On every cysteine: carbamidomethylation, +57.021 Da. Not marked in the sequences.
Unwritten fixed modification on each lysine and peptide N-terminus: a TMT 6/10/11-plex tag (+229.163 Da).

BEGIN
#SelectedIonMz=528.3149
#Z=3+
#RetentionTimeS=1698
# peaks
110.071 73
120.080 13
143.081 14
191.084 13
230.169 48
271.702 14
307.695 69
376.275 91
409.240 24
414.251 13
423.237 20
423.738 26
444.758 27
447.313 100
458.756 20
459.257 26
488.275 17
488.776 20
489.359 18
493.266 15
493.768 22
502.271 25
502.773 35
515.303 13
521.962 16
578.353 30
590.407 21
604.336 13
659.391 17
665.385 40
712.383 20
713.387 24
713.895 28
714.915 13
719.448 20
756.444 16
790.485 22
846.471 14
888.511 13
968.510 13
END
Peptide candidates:
1) DAVVGRPPADK | probable
Molecular formula: C64[13C]8H121N17[15N]2O20 | Monoisotopic mass: 1581.9244 Da | Explained intensity: 20% | Source protein: Atlastin-3 (Atl3, Q91YH5) | Protein positions: 528-538 | Measured neutral mass: 1581.923 Da
Peak labels: 376.275 = y_1 +K, 659.391 = y_4 +PAD, 756.444 = y_5 +P, 515.303 = b_3 +DAV, 414.251 = b_6^2+ +VGR, 604.336 = b_10^2+, 230.169 = tag ion

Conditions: Material from Mus musculus was analysed. Sample details: strain: C57BL/6N; sex: male and female mixed in TMT set. Enzymatic digestion was performed using trypsin. Run on Orbitrap Exploris 240, fragmented with HCD.